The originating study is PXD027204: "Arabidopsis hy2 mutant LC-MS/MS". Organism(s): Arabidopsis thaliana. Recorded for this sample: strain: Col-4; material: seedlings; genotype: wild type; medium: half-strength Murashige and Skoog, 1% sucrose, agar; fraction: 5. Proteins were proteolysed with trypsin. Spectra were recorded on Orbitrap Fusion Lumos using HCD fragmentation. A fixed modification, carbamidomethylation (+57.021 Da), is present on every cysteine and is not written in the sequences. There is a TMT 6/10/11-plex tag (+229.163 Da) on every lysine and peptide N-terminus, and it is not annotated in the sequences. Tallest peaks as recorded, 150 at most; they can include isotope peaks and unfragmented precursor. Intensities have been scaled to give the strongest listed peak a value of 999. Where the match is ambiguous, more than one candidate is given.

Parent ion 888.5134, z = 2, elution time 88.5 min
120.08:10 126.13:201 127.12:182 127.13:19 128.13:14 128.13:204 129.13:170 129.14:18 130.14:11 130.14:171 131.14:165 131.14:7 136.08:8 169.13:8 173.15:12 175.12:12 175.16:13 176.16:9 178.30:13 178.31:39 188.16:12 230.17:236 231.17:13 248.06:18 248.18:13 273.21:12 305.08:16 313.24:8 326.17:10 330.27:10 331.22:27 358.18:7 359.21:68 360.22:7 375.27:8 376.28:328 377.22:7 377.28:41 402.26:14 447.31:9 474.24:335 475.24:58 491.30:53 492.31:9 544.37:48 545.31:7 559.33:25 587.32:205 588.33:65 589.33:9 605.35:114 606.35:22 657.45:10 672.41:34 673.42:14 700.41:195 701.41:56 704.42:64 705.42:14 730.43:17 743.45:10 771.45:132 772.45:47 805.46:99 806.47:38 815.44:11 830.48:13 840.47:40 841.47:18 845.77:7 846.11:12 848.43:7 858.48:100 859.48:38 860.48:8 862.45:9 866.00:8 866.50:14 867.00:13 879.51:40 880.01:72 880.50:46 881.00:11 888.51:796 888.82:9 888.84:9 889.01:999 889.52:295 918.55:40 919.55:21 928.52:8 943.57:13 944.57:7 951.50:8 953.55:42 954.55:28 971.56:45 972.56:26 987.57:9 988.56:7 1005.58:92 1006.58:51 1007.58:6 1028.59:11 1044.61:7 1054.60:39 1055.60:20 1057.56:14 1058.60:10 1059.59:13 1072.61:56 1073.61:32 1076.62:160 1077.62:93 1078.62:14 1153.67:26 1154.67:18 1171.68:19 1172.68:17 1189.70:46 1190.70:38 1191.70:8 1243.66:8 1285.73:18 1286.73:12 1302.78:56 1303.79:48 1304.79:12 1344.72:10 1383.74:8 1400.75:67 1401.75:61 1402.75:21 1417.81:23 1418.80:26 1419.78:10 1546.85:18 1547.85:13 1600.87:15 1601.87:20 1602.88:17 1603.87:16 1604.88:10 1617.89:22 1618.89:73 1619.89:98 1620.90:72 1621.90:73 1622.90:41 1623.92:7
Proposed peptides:
- EDLIASLTVNDK (0.99)
Theoretical neutral mass: 1775.0082 Da
Mass error: +2.3 ppm
Cleavages seen: 11 of 11
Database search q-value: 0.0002
Measured neutral mass: 1775.012 Da
What each peak is: [(376.28, "y1"), (491.30, "y2"), (605.35, "y3"), (704.42, "y4"), (805.46, "y5"), (918.55, "y6"), (1005.58, "y7"), (1076.62, "y8"), (1189.70, "y9"), (1302.78, "y10"), (1417.81, "y11"), (359.21, "b1"), (474.24, "b2"), (587.32, "b3"), (700.41, "b4"), (771.45, "b5"), (858.48, "b6"), (971.56, "b7"), (1072.61, "b8"), (1171.68, "b9"), (1400.75, "b11"), (987.57, "y7-H2O"), (1058.60, "y8-H2O"), (1059.59, "y8-NH3"), (840.47, "b6-H2O"), (953.55, "b7-H2O"), (1054.60, "b8-H2O"), (1153.67, "b9-H2O"), (331.22, "a1"), (559.33, "a3"), (672.41, "a4"), (743.45, "a5"), (830.48, "a6"), (943.57, "a7"), (1044.61, "a8"), (879.51, "precursor-H2O++"), (880.01, "precursor-NH3++"), (888.51, "precursor++"), (230.17, "intact tag"), (126.13, "tag reporter"), (127.12, "tag reporter"), (127.13, "tag reporter"), (128.13, "tag reporter"), (128.13, "tag reporter"), (129.13, "tag reporter"), (129.14, "tag reporter"), (130.14, "tag reporter"), (130.14, "tag reporter"), (131.14, "tag reporter"), (131.14, "tag reporter"), (231.17, "intact tag M+1"), (360.22, "b1 M+1"), (377.28, "y1 M+1"), (475.24, "b2 M+1"), (492.31, "y2 M+1"), (588.33, "b3 M+1"), (589.33, "b3 M+2"), (606.35, "y3 M+1"), (673.42, "a4 M+1"), (701.41, "b4 M+1"), (705.42, "y4 M+1"), (772.45, "b5 M+1"), (806.47, "y5 M+1"), (841.47, "b6-H2O M+1"), (859.48, "b6 M+1"), (860.48, "b6 M+2"), (880.50, "precursor-NH3++ M+1"), (881.00, "precursor-NH3++ M+2"), (889.01, "precursor++ M+1"), (889.52, "precursor++ M+2"), (919.55, "y6 M+1"), (944.57, "a7 M+1"), (954.55, "b7-H2O M+1"), (972.56, "b7 M+1"), (1006.58, "y7 M+1"), (1007.58, "y7 M+2"), (1055.60, "b8-H2O M+1"), (1073.61, "b8 M+1"), (1077.62, "y8 M+1"), (1078.62, "y8 M+2"), (1154.67, "b9-H2O M+1"), (1172.68, "b9 M+1"), (1190.70, "y9 M+1"), (1191.70, "y9 M+2"), (1303.79, "y10 M+1"), (1304.79, "y10 M+2"), (1401.75, "b11 M+1"), (1402.75, "b11 M+2")]
Further peaks fit a co-eluting peptide: SEVFSTAADGQTSVEINVLQGER/3 at m/z 889.46, with y1 175.12, b3 545.31, y7 815.44, y8 928.52, b7 951.50, y9 1057.56, y11 1243.66, y12 1344.72